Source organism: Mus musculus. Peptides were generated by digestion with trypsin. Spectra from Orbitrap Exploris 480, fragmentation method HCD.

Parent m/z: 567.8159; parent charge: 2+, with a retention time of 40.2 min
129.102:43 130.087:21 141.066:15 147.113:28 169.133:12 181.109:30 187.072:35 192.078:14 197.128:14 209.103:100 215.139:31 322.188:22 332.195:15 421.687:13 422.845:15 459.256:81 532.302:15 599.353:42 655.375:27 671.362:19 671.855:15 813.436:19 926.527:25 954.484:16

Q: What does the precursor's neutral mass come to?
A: Taking the proton mass 1.00728 off the m/z and then multiplying by 2 gives 1133.617 Da.

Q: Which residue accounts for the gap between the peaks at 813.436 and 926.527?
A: The interval measures 113.091 and matches leucine or isoleucine (L/I), residue mass 113.084.

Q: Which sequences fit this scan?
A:
1) AHLSAPVPNTK, secure

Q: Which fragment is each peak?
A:
129.10	y_1-H2O+
130.09	y_1-NH3+
147.11	y_1+
169.13	internal PV-CO
181.11	a_2+
197.13	internal PV
209.10	b_2+
322.19	b_3+
459.26	y_4+
532.30	y_10++
655.38	y_6+
813.44	y_8+
926.53	y_9+

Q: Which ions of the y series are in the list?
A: y1, y4, y6, y8, y9 and y10.